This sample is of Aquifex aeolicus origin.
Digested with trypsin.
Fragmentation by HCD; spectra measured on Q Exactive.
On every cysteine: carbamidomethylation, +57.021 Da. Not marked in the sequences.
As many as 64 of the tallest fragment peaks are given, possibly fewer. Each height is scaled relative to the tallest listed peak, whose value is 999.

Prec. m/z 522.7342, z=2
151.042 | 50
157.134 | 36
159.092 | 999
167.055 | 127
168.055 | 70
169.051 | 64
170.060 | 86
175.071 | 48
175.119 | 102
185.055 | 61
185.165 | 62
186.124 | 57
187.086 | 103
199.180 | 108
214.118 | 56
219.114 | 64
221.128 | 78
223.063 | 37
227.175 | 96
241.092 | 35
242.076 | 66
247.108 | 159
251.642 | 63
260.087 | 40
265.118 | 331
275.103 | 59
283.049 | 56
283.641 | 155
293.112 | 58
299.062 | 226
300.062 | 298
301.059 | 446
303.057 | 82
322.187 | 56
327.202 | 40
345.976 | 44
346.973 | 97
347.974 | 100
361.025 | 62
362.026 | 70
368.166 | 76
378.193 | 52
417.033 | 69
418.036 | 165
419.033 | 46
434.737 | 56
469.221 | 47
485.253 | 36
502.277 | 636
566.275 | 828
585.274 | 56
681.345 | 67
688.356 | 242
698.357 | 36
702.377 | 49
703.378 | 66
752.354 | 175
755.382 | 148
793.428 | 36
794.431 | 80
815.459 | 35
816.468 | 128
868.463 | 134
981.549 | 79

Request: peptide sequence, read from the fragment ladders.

The precursor has m/z 522.7342 and charge 2+, which gives a neutral mass of 1043.454 Da.

y series, C-terminal end first, starting from the mass of water plus a proton (19.018):
y1 175.119: +156.101 = R
y2 322.187: +147.068 = F
y3 469.221: +147.034 = M(+15.99)
y4 566.275: +97.054 = P
y5 752.354: +186.079 = W
Gap from the last y ion to MH+: 292.11 = a gap (could be E + Y, in either order)

That gives [gap 292.11]WPM[+15.9949]FR; these steps do not settle the rest.

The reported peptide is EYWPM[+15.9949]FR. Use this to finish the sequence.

292.11 = EY (calculated 292.106)
Total: 1043.453 Da calculated, 1043.454 Da from the precursor.

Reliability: firm, 99%
Identified fragments:
m/z 175.12: y1
m/z 322.19: y2
m/z 469.22: y3
m/z 566.28: y4
m/z 283.64: y4(2+)
m/z 752.35: y5
m/z 293.11: b2
m/z 502.28: y4-CH4SO
m/z 251.64: y4-CH4SO(2+)
m/z 688.36: y5-CH4SO
m/z 368.17: y5-NH3(2+)
m/z 275.10: b2-H2O
m/z 265.12: a2
m/z 159.09: Imm-W